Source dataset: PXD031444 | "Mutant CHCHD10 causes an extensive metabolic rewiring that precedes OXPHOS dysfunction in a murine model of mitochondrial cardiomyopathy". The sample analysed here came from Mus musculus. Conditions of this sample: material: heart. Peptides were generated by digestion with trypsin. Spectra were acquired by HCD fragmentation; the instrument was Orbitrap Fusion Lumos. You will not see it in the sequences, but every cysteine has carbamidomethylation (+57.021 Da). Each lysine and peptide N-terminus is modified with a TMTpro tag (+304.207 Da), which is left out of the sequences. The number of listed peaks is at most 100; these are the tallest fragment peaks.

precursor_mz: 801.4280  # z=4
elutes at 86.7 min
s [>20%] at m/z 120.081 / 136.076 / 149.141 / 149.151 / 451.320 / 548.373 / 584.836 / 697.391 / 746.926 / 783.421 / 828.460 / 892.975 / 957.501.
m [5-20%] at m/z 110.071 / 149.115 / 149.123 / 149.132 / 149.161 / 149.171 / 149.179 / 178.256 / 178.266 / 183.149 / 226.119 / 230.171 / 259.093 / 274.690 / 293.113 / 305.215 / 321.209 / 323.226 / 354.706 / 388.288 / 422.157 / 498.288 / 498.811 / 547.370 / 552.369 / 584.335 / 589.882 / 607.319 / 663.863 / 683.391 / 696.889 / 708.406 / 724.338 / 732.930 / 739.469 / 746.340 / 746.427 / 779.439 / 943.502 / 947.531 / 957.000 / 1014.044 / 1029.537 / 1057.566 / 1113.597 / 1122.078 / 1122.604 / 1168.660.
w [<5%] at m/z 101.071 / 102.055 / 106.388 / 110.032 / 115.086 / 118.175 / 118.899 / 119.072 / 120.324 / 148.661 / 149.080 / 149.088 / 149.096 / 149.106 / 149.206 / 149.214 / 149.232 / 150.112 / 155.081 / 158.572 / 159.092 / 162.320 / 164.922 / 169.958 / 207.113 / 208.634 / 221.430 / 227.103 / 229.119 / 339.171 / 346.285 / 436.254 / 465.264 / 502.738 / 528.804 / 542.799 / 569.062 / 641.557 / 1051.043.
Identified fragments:
m/z 451.320: y1
m/z 548.373: y2
m/z 274.690: y2^2
m/z 708.406: y3
m/z 354.706: y3^2
m/z 779.439: y4
m/z 1029.537: y6
m/z 436.254: b1
m/z 498.811: b3^2
m/z 1168.660: b5
m/z 584.836: b5^2
m/z 697.391: b7^2
m/z 746.926: b8^2
m/z 828.460: b9^2
m/z 892.975: b10^2
m/z 957.501: b11^2
m/z 1014.044: b12^2
m/z 1122.078: b14-H2O^2
m/z 226.119: int(PQ)
m/z 259.093: int(EE)
m/z 293.113: int(YE)
m/z 422.157: int(YEE)
m/z 746.340: int(PQVYEE)
m/z 101.071: immonium Q
m/z 102.055: immonium E
m/z 120.081: immonium F
m/z 136.076: immonium Y
m/z 305.215: intact tag
Sequence: MQKGDPQVYEELFSYACPK (confident)
Calculated monoisotopic mass: 3201.6660 Da; Backbone bonds with an ion: 14 of 18; Taxon: Mus musculus